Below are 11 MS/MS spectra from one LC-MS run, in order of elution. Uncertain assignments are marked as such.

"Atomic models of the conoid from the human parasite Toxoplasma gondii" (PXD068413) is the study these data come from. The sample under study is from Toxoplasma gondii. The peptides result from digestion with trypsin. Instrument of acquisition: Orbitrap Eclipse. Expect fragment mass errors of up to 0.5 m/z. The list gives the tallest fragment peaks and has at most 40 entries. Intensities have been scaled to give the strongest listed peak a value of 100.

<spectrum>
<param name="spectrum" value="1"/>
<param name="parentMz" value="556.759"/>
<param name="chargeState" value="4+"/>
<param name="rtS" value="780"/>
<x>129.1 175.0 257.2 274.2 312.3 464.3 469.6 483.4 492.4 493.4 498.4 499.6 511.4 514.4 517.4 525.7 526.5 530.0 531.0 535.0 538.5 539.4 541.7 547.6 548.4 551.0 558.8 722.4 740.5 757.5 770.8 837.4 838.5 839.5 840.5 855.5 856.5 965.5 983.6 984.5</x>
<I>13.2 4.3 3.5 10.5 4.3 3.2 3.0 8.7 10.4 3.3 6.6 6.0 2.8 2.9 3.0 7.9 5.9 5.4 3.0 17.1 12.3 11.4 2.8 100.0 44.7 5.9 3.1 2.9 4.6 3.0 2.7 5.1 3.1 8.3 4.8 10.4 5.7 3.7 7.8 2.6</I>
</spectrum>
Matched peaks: no ion series assigned
Candidate: no reliable match
Neutral mass: 2223.007 Da

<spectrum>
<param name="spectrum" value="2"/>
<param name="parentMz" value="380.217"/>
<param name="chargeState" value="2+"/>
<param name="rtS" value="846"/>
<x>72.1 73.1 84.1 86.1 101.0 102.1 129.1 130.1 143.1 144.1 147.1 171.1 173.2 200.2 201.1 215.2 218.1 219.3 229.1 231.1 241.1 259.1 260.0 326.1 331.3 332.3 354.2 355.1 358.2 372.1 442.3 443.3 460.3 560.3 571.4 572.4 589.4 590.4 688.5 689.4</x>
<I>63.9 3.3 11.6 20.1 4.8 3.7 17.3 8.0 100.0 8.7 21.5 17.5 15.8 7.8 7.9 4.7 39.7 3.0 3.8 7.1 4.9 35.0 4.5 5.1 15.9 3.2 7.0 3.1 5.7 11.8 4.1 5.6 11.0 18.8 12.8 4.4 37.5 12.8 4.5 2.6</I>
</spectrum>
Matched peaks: 72.1 -> imm V | 86.1 -> imm L/I | 129.1 -> y1-18 | 143.1 -> a2 | 147.1 -> y1 | 171.1 -> b2 | 200.2 -> y2-18 | 201.1 -> y2-17 | 218.1 -> y2 | 331.3 -> y3 | 442.3 -> y4-18 | 443.3 -> y4-17 | 460.3 -> y4 | 571.4 -> y5-18 | 572.4 -> y5-18 isotope | 589.4 -> y5 | 590.4 -> y5 isotope | 688.5 -> y6 | 689.4 -> y6 isotope
Candidate: AVEEIAK
Estimated confidence: high
Molecular formula: C33H58N8O12; Protein match: P25-alpha family protein (TGME49_229930, A0A125YYS6); Neutral mass: 758.419 Da

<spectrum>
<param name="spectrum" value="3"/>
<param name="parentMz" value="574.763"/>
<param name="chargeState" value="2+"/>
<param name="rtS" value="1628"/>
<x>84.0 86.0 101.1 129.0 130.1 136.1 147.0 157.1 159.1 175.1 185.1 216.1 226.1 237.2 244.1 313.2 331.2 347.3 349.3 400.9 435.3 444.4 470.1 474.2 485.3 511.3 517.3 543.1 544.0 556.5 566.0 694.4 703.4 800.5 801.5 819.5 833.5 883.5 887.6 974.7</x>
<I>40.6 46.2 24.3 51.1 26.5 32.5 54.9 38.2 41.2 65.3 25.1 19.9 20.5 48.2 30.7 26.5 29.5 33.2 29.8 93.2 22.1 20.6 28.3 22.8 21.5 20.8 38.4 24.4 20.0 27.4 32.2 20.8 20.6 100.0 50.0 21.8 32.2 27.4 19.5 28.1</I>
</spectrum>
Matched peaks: no ion series assigned
Candidate: no reliable match
Neutral mass: 1147.511 Da

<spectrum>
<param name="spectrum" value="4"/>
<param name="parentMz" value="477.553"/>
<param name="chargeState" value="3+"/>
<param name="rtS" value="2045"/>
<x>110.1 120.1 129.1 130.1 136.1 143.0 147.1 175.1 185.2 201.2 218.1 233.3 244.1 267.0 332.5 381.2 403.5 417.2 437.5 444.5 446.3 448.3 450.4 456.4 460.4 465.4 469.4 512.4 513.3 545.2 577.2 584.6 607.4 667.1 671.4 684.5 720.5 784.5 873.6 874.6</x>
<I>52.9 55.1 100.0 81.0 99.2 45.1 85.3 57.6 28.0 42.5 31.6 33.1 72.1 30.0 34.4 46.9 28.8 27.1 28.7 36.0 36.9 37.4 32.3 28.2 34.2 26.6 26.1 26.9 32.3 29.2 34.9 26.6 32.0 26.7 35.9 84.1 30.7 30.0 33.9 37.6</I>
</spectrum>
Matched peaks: no ion series assigned
Candidate: unknown
Neutral mass: 1429.637 Da

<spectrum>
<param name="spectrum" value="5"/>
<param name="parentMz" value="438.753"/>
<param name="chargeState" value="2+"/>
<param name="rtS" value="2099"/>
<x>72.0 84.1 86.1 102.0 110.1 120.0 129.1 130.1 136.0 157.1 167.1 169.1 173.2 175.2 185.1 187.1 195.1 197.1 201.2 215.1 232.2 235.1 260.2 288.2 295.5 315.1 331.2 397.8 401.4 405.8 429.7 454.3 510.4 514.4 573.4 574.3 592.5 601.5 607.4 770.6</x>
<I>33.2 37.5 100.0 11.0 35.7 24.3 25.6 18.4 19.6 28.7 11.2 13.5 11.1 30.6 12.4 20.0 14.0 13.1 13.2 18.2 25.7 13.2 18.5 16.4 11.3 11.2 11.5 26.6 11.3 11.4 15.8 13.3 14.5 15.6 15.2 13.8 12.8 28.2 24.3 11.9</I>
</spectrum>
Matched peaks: no ion series assigned
Candidate: no reliable match
Neutral mass: 875.491 Da

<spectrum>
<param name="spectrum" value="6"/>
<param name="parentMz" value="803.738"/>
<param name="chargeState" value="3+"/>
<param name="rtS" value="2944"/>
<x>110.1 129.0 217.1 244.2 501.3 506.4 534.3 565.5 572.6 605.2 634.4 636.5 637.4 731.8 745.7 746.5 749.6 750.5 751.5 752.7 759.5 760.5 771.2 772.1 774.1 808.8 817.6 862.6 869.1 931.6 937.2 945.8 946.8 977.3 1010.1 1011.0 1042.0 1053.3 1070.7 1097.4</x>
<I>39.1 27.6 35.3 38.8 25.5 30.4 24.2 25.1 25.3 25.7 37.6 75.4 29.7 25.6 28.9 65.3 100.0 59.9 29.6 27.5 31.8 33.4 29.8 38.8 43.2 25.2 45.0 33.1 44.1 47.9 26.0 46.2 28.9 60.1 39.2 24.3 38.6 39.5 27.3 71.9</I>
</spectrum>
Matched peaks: no ion series assigned
Candidate: unassigned
Neutral mass: 2408.192 Da

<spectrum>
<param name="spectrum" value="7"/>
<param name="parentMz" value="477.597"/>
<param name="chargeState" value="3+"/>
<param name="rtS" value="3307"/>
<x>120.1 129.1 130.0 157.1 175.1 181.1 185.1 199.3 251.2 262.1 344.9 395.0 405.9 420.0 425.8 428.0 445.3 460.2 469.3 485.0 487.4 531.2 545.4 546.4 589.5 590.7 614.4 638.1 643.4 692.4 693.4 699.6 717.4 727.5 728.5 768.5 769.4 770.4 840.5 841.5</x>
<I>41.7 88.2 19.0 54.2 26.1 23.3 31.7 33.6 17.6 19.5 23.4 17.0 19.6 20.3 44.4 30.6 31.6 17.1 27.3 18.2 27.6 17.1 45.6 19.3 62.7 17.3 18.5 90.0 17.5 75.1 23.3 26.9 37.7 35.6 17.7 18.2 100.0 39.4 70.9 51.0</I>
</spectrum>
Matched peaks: 129.1 -> a2 | 157.1 -> b2 | 175.1 -> y1 | 425.8 -> y11(3+) | 469.3 -> y4-18 | 487.4 -> y4 | 589.5 -> y10(2+) | 638.1 -> y11(2+) | 717.4 -> y6
Candidate: GVPPLHIDDALQR
Estimated confidence: medium
Neutral mass: 1429.769 Da

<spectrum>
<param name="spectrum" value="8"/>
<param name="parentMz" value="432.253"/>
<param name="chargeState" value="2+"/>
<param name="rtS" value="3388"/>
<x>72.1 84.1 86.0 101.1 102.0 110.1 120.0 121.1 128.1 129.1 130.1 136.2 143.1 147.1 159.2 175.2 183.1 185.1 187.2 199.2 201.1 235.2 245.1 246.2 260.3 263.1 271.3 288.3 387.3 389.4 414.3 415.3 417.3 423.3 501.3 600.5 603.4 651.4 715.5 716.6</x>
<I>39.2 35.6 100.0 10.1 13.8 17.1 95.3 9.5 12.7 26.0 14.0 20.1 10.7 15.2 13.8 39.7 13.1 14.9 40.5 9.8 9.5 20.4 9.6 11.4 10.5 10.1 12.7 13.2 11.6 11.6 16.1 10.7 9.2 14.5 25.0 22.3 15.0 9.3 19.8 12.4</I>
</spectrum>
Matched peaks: no ion series assigned
Candidate: no confident match
Neutral mass: 862.491 Da

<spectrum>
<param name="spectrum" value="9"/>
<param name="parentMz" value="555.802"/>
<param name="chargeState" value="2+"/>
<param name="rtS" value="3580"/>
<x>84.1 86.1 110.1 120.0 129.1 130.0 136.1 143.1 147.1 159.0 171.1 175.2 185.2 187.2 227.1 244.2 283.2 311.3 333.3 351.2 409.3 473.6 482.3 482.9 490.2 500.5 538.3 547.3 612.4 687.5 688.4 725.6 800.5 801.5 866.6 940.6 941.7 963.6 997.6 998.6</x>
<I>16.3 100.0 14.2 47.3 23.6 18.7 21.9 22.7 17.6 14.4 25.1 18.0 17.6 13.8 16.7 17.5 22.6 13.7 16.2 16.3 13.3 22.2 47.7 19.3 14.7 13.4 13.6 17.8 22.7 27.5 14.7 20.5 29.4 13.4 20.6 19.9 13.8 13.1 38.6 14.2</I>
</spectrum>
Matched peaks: 120.0 -> imm F | 129.1 -> y1-18 | 143.1 -> a2 | 147.1 -> y1 | 171.1 -> b2 | 333.3 -> y3-18 | 351.2 -> y3 | 482.3 -> b5-17 | 612.4 -> y5 | 725.6 -> y6 | 800.5 -> b8-17 | 801.5 -> b8-17 isotope | 940.6 -> y8 | 941.7 -> y8 isotope | 997.6 -> y9 | 998.6 -> y9 isotope
Candidate: IGSQINFGFK
Estimated confidence: fairly high
Molecular formula: C52H79N13O14; Protein match: Large ribosomal subunit protein uL2c (rpl2, Q9MTE5); Neutral mass: 1109.589 Da

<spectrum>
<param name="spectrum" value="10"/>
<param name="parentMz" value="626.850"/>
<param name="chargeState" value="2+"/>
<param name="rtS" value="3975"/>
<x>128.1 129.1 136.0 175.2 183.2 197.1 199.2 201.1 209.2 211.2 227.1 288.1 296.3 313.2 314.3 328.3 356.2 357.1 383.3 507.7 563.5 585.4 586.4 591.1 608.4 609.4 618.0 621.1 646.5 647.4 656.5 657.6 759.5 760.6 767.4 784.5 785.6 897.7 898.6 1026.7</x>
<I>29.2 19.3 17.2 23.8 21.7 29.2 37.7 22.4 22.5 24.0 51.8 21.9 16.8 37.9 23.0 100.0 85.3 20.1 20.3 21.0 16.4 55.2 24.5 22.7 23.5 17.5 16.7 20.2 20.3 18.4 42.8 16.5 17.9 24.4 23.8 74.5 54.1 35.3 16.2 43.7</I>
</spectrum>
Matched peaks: no ion series assigned
Candidate: unknown
Neutral mass: 1251.685 Da

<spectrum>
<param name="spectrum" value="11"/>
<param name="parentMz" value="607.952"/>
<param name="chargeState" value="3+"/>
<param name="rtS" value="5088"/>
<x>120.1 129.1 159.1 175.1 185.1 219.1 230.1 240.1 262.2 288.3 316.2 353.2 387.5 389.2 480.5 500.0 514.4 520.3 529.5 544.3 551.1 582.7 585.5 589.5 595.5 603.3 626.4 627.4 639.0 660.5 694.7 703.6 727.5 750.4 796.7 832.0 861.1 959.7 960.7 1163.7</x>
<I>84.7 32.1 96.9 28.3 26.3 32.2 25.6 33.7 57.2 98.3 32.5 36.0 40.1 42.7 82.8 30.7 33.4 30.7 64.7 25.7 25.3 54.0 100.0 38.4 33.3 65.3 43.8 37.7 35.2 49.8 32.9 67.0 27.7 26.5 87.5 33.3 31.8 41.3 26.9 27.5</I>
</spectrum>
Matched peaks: no ion series assigned
Candidate: no reliable match
Neutral mass: 1820.834 Da